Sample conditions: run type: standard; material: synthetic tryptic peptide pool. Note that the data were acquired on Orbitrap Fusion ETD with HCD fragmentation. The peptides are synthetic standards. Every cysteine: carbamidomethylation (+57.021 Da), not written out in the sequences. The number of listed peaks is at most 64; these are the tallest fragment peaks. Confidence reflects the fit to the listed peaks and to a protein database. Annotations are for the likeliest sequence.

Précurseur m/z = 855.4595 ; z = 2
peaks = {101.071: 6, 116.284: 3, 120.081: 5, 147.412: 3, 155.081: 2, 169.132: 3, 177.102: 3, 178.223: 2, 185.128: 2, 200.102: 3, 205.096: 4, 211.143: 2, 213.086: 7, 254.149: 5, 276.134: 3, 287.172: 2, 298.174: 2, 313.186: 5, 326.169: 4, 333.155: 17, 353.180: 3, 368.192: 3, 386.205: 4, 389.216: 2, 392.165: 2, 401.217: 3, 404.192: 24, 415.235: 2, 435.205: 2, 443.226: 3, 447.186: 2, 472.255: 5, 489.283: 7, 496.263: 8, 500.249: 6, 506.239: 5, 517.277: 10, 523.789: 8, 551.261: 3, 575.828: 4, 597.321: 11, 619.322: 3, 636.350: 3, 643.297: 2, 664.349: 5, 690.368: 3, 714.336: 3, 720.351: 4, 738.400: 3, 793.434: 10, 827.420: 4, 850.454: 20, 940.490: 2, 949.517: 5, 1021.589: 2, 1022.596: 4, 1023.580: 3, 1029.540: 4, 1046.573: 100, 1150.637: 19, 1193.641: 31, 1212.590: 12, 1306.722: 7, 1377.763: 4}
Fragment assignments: 496.263 [y4+]; 793.434 [y7+ +PVT]; 850.454 [y8+ +G]; 949.517 [y9+ +V]; 1046.573 [y10+ +P]; 523.789 [y10++]; 1193.641 [y11+ +F]; 1306.722 [y12+ +L]; 1377.763 [y13+ +A]; 205.096 [b2+ +GF]; 333.155 [b3+ +Q]; 404.192 [b4+ +A]; 517.277 [b5+ +L]; 664.349 [b6+ +F]; 1029.540 [y10-NH3+]; 500.249 [b5-NH3+]; 177.102 [a2+]; 489.283 [a5+]; 636.350 [a6+]; 155.081 [int GP]; 185.128 [int AL]; 200.102 [int QA]; 254.149 [int PVG]; 276.134 [int FQ]; 298.174 [int PVT]; 313.186 [int QAL]; 401.217 [int FPVG]; 619.322 [int PVTPSH]; 101.071 [imm. Q]; 120.081 [imm. F]
Peptide: GFQALFPVGPVTPSHR
How sure: secure
Modified residues: none
Elemental formula: C80H120N22O20
Precursor error: -0.3 ppm
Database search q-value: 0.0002
Observed mass: 1708.904 Da
Order taken from the database: G1-F2, P10-T12, P13-R16